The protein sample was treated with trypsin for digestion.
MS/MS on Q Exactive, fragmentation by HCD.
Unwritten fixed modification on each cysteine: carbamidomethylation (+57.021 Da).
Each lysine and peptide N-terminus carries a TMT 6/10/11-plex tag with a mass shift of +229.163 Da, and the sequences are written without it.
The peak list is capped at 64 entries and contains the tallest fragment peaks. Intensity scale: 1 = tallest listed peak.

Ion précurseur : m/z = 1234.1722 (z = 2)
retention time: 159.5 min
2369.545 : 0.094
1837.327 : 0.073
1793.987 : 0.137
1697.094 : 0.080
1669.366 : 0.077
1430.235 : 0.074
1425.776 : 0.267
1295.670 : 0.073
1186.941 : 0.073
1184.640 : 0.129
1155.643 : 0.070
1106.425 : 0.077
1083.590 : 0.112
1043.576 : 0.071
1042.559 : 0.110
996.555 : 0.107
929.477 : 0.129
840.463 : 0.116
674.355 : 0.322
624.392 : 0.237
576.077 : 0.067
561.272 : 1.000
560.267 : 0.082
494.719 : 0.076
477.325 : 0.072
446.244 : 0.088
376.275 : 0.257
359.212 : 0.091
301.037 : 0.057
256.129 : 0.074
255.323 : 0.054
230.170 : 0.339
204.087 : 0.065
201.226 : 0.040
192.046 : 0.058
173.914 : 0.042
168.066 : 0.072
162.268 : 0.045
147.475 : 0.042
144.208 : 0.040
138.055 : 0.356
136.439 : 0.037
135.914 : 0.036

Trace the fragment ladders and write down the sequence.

The precursor is at m/z 1234.1722, its charge is 2+, and its neutral mass is 2466.330 Da.

The y ladder begins at 19.018 (water plus a proton) and is read from the C-terminus:
y1 376.275: +357.257 = K(+229.16)
y2 477.325: +101.050 = T
y3 624.392: +147.067 = F
y5 840.463: +216.071 = a gap (could be D + T, or E + S, in either order)
y? 996.555: +156.092 = a gap (could be R, or G + V, in either order)
y? 1083.590: +87.035 = S
y? 1184.640: +101.050 = T
y? 1425.776: +241.136 = a gap (could be L/I + Q, in either order)
y? 1793.987: +368.211 = a stretch of undetermined residues
End of the y ladder to MH+: 673.35 = a stretch of undetermined residues

b ions read from the N-terminal end; the starting point is a proton (1.007):
b1 359.212: +358.205 = E with the terminal +229.16
b2 446.244: +87.032 = S
b3 561.272: +115.028 = D
b4 674.355: +113.083 = L/I
b? 929.477: +255.122 = a stretch of undetermined residues
b? 1042.559: +113.082 = L/I
b? 1155.643: +113.084 = L/I

The complement of y 1184.640 lies 128.06 from b 1155.643: Q

Sequence with mass gaps: ESDL<255.122>LLQTS<156.092><216.071>FTK. Any L could be I.

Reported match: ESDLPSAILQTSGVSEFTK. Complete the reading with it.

PSA weighs 255.122, for the gap of 255.122.
GV weighs 156.090, for the gap of 156.092.
SE weighs 216.075, for the gap of 216.071.
Calculated mass 2466.326 Da; observed 2466.330 Da.

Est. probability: 99%
Assigned peaks: tag ion 230.170; internal PSA 256.129; b1 359.212; y1 376.275; b2 446.244; y2 477.325; b3 561.272; y3 624.392; b4 674.355; y5 840.463; b7 929.477; y7 996.555; b8 1042.559; y8 1083.590; b9 1155.643; y9 1184.640; y10-17 1295.670; y11 1425.776; y15 1793.987